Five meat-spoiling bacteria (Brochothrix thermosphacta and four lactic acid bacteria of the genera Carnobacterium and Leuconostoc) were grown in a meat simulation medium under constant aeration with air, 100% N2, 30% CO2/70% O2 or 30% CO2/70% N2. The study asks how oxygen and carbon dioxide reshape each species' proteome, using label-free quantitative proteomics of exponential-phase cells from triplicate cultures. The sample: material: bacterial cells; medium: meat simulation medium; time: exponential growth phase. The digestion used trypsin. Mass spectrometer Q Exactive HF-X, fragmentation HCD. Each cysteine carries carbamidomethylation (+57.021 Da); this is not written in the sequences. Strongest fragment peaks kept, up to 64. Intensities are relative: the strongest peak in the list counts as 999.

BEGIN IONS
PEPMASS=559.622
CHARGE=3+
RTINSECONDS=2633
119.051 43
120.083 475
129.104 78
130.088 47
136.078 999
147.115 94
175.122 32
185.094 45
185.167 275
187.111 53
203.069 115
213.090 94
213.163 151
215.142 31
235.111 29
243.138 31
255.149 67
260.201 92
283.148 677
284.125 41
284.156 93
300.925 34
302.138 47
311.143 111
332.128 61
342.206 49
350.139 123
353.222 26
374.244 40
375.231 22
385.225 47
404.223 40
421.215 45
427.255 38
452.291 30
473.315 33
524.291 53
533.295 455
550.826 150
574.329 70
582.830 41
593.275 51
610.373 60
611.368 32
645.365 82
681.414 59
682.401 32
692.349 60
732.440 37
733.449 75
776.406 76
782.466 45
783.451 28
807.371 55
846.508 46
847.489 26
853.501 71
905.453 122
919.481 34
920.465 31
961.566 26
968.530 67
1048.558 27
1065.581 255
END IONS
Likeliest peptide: YFSDVPDATAHVNLK
Reliability: 99%
Intensity explained: 68% | Cleavages seen: 12 of 14 | Taxon: Carnobacterium maltaromaticum | Measured neutral mass: 1675.844 Da | Residues whose order the peaks leave open: Y1-F2, S3-D4
Annotation: 120.083 imm. F | 129.104 y1-H2O | 130.088 y1-NH3 | 136.078 imm. Y | 147.115 y1 | 185.094 internal PD-CO | 203.069 internal SD | 213.090 internal PD | 235.111 internal FS | 260.201 y2 | 283.148 a2 | 284.125 internal PDA | 302.138 internal SDV | 311.143 b2 | 332.128 internal FSD-H2O | 350.139 internal FSD | 374.244 y3 | 427.255 y8++ | 473.315 y4 | 524.291 y10-H2O++ | 533.295 y10++ | 582.830 y11++ | 593.275 internal PDATAH | 610.373 y5 | 681.414 y6 | 782.466 y7 | 853.501 y8 | 968.530 y9 | 1048.558 y10-NH3 | 1065.581 y10